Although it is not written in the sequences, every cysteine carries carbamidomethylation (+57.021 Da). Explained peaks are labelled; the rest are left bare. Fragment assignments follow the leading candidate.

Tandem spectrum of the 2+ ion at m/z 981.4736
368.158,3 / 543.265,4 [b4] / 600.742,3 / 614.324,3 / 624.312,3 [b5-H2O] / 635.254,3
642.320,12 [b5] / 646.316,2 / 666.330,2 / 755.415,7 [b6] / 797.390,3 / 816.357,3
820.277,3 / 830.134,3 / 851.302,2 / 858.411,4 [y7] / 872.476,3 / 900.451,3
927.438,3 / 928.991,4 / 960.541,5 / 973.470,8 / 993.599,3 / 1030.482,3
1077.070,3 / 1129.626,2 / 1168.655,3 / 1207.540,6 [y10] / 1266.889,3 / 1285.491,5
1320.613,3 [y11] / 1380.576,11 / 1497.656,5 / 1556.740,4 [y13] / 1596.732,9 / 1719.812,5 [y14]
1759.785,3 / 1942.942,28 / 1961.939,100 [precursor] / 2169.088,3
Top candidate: ELYHVISFDGSYVNYR, 90%
PTMs: none | Molecular formula: C91H128N22O27 | Theoretical neutral mass: 1960.9319 Da | Share of listed intensity explained: 52% | Backbone bonds with an ion: 6 of 15 | Protein: DNA-directed RNA polymerase II subunit RPB1 (Polr2a, P08775) | Protein's organism: Mus musculus | Order not shown by the fragments: E1-L2, S7-D9, G10-R16

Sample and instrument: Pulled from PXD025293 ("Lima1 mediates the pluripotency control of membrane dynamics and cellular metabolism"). The origin of the sample is Mus musculus. Sample details: treatment: proximity-dependent biotinylation of Lima1 interactors; extract: anti-biotin antibody enrichment of biotinylated peptides. The proteins were cleaved with trypsin. Spectrometer: timsTOF Pro. Peaks come from MaxQuant's processed lists, in which most multiply charged fragments are given as 1+.